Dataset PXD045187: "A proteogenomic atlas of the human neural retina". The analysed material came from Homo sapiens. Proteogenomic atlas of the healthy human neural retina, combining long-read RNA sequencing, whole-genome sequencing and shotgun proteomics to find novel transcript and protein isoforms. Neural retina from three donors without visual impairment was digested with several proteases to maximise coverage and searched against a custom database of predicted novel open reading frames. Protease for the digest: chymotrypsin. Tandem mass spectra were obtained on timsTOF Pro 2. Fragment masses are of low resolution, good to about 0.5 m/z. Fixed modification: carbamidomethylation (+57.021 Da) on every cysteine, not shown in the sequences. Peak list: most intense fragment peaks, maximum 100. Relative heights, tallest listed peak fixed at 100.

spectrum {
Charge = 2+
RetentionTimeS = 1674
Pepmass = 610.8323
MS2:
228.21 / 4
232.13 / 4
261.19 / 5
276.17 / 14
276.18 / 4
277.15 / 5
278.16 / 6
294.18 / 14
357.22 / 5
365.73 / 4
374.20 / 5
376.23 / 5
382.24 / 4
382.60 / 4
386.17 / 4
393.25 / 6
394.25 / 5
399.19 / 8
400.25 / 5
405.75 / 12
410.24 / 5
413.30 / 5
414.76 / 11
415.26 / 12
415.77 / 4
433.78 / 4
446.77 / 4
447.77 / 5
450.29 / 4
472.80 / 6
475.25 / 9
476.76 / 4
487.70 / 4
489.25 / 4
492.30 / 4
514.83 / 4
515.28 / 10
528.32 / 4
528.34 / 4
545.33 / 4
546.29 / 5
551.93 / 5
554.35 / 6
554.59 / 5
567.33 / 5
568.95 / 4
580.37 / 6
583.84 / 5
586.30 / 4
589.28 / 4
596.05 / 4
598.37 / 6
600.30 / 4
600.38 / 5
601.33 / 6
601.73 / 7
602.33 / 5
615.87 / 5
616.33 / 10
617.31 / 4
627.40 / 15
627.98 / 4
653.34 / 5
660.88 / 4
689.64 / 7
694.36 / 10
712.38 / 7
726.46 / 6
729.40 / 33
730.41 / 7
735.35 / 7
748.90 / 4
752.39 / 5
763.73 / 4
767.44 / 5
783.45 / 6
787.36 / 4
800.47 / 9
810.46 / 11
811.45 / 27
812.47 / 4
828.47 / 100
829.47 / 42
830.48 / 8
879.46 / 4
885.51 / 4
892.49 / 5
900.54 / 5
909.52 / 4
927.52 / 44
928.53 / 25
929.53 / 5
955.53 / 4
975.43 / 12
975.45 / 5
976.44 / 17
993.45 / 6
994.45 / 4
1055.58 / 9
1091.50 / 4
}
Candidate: SNKGQTLVVQF (99%)
Monoisotopic mass: 1219.6561 Da; Precursor error: -4.9 ppm; Intensity explained: 50%; Cleavages seen: 6 of 10; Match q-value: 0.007; Protein: Calreticulin (CALR, P27797); Residues: 85-95; Protein's organism: Homo sapiens
Peak assignments:
mz,ion
828.47,b(8)
927.52,b(9)
829.47,b(8) iso1
729.40,b(7)
811.45,b(8)-17
928.53,b(9) iso1
276.17,y(2)-18
294.18,y(2)
414.76,b(8)^2
810.46,b(8)-18
616.33,b(6)
515.28,b(5)
800.47,a(8)
475.25,y(4)-17
1055.58,b(10)
730.41,b(7) iso1
712.38,b(7)-17
598.37,b(6)-18
393.25,y(3)
376.23,y(3)-17
492.30,y(4)
812.47,b(8)-17 iso1
909.52,b(9)-18
617.31,b(6) iso1